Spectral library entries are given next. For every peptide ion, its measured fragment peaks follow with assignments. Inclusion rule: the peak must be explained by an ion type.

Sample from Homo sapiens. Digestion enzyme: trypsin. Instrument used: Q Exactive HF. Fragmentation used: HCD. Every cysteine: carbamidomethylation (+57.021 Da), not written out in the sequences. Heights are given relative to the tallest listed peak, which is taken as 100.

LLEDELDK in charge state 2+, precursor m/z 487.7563
102.055: I = 11 = E immonium
129.102: I = 67 = y1-H2O
130.086: I = 19 = y1-NH3
147.113: I = 31 = y1
199.180: I = 100 = a2
227.175: I = 25 = b2
262.138: I = 12 = y2
619.285: I = 14 = y5
730.325: I = 8 = y6-H2O
748.335: I = 47 = y6
861.422: I = 26 = y7
Match confidence: 99%

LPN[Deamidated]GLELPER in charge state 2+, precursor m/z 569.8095
102.055: I = 22 = E immonium
175.119: I = 59 = y1
183.149: I = 29 = a2
270.109: I = 27 = internal PN[Deamidated]G
355.199: I = 18 = a4
383.190: I = 21 = b4
401.214: I = 37 = y3
513.266: I = 100 = y9(2+)
514.300: I = 46 = y4
643.343: I = 59 = y5
813.447: I = 45 = y7
928.475: I = 87 = y8
1025.531: I = 27 = y9
Match confidence: 99%